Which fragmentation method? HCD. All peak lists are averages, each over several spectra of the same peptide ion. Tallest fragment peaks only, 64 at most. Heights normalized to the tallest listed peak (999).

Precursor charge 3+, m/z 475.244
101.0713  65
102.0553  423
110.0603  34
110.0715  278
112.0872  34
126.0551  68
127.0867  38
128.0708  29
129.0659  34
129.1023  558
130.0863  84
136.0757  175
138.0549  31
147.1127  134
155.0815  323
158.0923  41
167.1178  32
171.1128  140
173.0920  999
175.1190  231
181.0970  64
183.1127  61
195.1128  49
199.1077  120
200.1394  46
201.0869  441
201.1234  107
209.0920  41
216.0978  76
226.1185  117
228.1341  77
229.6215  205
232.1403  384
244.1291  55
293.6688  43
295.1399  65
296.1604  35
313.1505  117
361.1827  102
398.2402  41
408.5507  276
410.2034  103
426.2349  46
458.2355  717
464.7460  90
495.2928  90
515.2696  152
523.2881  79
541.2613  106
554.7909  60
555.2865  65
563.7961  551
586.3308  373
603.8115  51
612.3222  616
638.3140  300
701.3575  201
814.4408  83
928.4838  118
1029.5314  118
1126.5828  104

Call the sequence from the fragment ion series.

The precursor at m/z 475.244 with charge 3+ has a neutral mass of 1422.710 Da.

Beginning at water plus a proton (19.018), read the y ions from the C-terminus:
y1 175.1190: +156.1012 = R
y2 232.1403: +57.0213 = G
y3 361.1827: +129.0424 = E
y4 458.2355: +97.0528 = P
y5 586.3308: +128.0953 = K
y6 701.3575: +115.0267 = D
y7 814.4408: +113.0833 = L/I
y8 928.4838: +114.0430 = N
y9 1029.5314: +101.0476 = T
y10 1126.5828: +97.0514 = P
Taking the last y ion from MH+ leaves 297.13 = a gap that this step does not resolve

The steps fix [297.13 Da]PTNLDKPEGR, where a mass stands for residues that they leave open. Leu and Ile weigh the same, so both are written L.

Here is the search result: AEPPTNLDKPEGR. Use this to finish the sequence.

297.13: AEP, 297.132 by calculation
Whole peptide: calculated 1422.710 Da, measured 1422.710.

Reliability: 0.99
Marked peaks: E immonium = 102.0553, R-NH3 immonium = 112.0872, y1-NH3 = 158.0923, int(PP-CO) = 167.1178, int(PT-CO) = 171.1128, a2 = 173.0920, y1 = 175.1190, y3^2+ = 181.0970, int(PP) = 195.1128, int(PT) = 199.1077, int(NL-CO) = 200.1394, b2 = 201.0869, int(TN) = 216.0978, int(NL) = 228.1341, y4^2+ = 229.6215, y2 = 232.1403, int(DK) = 244.1291, y5^2+ = 293.6688, int(PTN-H2O) = 295.1399, int(PPT) = 296.1604, int(PTN) = 313.1505, y3 = 361.1827, y11^3+ = 408.5507, int(PPTN) = 410.2034, int(PTNL) = 426.2349, y4 = 458.2355, y8^2+ = 464.7460, y9^2+ = 515.2696, int(PPTNL) = 523.2881, int(PTNLD) = 541.2613, y10-H2O^2+ = 554.7909, y10-NH3^2+ = 555.2865, y10^2+ = 563.7961, y5 = 586.3308, y11-NH3^2+ = 603.8115, y11^2+ = 612.3222, int(PPTNLD) = 638.3140, y6 = 701.3575, y7 = 814.4408, y8 = 928.4838, y9 = 1029.5314, y10 = 1126.5828